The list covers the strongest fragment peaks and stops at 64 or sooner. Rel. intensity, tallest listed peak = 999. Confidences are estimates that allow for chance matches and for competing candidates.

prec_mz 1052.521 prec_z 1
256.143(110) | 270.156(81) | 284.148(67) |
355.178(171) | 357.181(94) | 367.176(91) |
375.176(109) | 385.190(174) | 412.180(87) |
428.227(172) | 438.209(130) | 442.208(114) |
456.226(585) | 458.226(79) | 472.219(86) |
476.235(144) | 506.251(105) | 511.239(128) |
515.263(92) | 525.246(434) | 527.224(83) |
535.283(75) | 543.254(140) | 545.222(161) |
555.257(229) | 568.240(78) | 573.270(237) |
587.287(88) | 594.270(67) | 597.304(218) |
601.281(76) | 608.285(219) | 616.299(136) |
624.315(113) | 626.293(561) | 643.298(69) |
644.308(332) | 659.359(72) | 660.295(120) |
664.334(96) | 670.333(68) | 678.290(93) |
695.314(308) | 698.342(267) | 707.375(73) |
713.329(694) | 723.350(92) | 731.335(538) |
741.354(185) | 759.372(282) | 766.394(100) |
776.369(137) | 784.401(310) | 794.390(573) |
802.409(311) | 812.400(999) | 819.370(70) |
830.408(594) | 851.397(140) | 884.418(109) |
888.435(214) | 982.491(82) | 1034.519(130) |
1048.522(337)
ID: APWTSTSVGF - high, 99%
Elemental formula: C49H69N11O15
Theoretical neutral mass: 1051.4975 Da
Bonds covered: 7 of 9
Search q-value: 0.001
Protein match: Mitochondrial proton/calcium exchanger protein (LETM1, O95202)
Location: 86-95
Protein's organism: Homo sapiens
Precursor neutral mass: 1051.514 Da
Order not fixed by the main ion series: A1-P2, G9-F10
Assignments:
b3	355.18
internal-PWT-18	367.18
internal-PWT	385.19
a4	428.23
b4	456.23
internal-PWTS	472.22
a5	515.26
b5-18	525.25
b5	543.25
internal-PWTST	573.27
b6-18	626.29
b6	644.31
internal-PWTSTS	660.30
y7	698.34
b7-18	713.33
b7	731.34
a8	802.41
b8-18	812.40
b8	830.41
y8	884.42

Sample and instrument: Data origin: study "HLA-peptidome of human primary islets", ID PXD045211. Sample from Homo sapiens. Digestion enzyme: none used. Acquisition was done on timsTOF SCP.